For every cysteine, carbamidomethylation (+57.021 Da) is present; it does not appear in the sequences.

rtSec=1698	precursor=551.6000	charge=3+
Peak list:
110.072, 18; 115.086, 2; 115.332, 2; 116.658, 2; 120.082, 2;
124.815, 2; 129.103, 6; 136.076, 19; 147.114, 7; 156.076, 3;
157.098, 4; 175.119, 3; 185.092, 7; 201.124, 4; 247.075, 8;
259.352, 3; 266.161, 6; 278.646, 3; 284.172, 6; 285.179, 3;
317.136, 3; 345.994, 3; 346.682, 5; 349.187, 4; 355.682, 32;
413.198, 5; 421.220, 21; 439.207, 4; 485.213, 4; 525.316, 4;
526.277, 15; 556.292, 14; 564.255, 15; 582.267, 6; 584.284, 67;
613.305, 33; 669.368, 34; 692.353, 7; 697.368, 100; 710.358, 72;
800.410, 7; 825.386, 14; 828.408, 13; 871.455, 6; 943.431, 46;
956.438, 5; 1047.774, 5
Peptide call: RTYYLMDPSGNAHK (prob. 99%)
Modifications: none
Cleavages seen: 9 of 13
Protein's organism: Homo sapiens
Observed mass: 1651.778 Da
Stretches of unproven order: R1-Y3, G10-A12
Assigned peaks:
* 147.114 = y1
* 284.172 = y2
* 526.277 = y5
* 613.305 = y6
* 710.358 = y7
* 355.682 = y7^2
* 825.386 = y8
* 413.198 = y8^2
* 421.220 = b3
* 584.284 = b4
* 697.368 = b5
* 349.187 = b5^2
* 828.408 = b6
* 943.431 = b7
* 129.103 = y1-18
* 266.161 = y2-18
* 692.353 = y7-18
* 346.682 = y7-18^2
* 556.292 = a4
* 669.368 = a5
* 800.410 = a6
* 157.098 = internal PS-28
* 185.092 = internal PS
* 247.075 = internal MD
* 564.255 = internal PSGNAH
* 110.072 = imm(H)
* 136.076 = imm(Y)

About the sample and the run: The sample analysed here came from Homo sapiens. Fragmentation mode: HCD.